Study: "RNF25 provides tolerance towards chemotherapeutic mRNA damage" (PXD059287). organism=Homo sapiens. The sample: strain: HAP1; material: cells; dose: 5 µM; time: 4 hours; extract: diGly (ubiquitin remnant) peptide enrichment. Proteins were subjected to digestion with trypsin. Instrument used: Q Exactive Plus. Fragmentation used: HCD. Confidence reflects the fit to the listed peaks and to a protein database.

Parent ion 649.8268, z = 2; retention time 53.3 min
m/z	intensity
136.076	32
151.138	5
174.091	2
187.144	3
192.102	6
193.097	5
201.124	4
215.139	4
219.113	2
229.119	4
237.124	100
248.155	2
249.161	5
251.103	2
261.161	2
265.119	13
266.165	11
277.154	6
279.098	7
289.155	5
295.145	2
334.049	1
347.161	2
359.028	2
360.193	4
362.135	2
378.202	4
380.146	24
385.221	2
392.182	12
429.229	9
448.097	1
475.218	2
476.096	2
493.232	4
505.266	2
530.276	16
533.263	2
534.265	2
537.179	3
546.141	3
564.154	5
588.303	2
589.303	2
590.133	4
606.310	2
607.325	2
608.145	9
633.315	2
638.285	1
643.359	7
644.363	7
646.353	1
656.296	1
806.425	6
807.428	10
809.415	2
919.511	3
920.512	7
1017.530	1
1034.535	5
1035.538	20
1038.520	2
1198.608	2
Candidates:
1) TYDLYITYDK(+4): firm, 99%
Mods: a SILAC label on K10
Molecular formula: C61H83[2H]4N11O20
Monoisotopic mass: 1297.6380 Da
Share of listed intensity explained: 72%
Cleavages seen: 8 of 9
From protein: Ubiquitin-like-conjugating enzyme ATG3 (ATG3, Q9NT62)
Location: 199-208
Precursor neutral mass: 1297.639 Da
Ions assigned:
151.138: y1
266.165: y2
429.229: y3
530.276: y4
643.359: y5
806.425: y6
919.511: y7
1034.535: y8
265.119: b2
380.146: b3
493.232: b4
656.296: b5
248.155: y2-H2O
362.135: b3-H2O
475.218: b4-H2O
638.285: b5-H2O
237.124: a2
187.144: int. IT-CO
201.124: int. DL-CO
215.139: int. IT
229.119: int. DL
249.161: int. LY-CO
251.103: int. YD-CO
277.154: int. LY
279.098: int. YD
360.193: int. YIT-H2O
378.202: int. YIT
392.182: int. YDL
505.266: int. DLYI
136.076: imm Y